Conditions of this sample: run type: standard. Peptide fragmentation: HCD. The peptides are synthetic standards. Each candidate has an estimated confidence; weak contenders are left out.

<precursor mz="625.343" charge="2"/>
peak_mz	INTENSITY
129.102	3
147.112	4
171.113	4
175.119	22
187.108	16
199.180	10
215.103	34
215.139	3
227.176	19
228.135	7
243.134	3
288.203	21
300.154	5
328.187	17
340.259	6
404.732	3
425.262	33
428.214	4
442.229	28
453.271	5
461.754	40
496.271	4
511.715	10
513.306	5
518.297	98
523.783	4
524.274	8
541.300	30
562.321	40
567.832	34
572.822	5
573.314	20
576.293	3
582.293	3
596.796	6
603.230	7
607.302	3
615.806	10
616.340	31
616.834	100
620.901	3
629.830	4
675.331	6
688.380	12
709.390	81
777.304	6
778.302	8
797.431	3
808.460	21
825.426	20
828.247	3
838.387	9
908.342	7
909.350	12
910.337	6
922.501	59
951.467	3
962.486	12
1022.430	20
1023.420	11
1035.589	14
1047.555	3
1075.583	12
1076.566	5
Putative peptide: DVINVFHHLR
Certainty: 99%
Alternatives: n/a
Elemental formula: C57H88N18O14; Measured neutral mass: 1248.671 Da
Peak assignments:
175.119,y1
288.203,y2
425.262,y3
562.321,y4
709.390,y5
808.460,y6
404.732,y6++
922.501,y7
461.754,y7++
1035.589,y8
518.297,y8++
567.832,y9++
215.103,b2
328.187,b3
442.229,b4
541.300,b5
825.426,b7
962.486,b8
524.274,b5-NH3
187.108,a2
513.306,a5
797.431,a7
616.340,precursor-H2O++
616.834,precursor-NH3++
228.135,internal IN